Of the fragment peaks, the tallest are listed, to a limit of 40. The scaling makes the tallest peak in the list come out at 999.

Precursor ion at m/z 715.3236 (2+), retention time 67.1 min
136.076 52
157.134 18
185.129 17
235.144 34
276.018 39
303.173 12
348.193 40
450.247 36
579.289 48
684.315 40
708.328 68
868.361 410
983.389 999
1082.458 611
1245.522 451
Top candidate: ALYVDC(cam)EEFQR
Confidence: confident, 99%
Calculated monoisotopic mass: 1428.6344 Da | Mass error: -1.2 ppm | Matched intensity: 96% | Cleavages seen: 7 of 10 | Taxon: Homo sapiens | Cleavage: one end was not made by the enzyme | Residues the ladder does not order: A1-L2, F9-R11
Ions assigned:
136.076 52 Imm-Y
157.134 18 a2
185.129 17 b2
235.144 34 none
276.018 39 none
303.173 12 none
348.193 40 b3
450.247 36 y3
579.289 48 y4
684.315 40 none
708.328 68 y5
868.361 410 y6
983.389 999 y7
1082.458 611 y8
1245.522 451 y9

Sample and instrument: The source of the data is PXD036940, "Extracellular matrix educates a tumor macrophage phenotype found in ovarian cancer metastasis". Organism of origin: Homo sapiens. Conditions of this sample: clinical group: ovarian cancer metastasis; extract: ECM enrichment, urea solubilization, trypsin digest. Enzyme: trypsin. Measured on Q Exactive.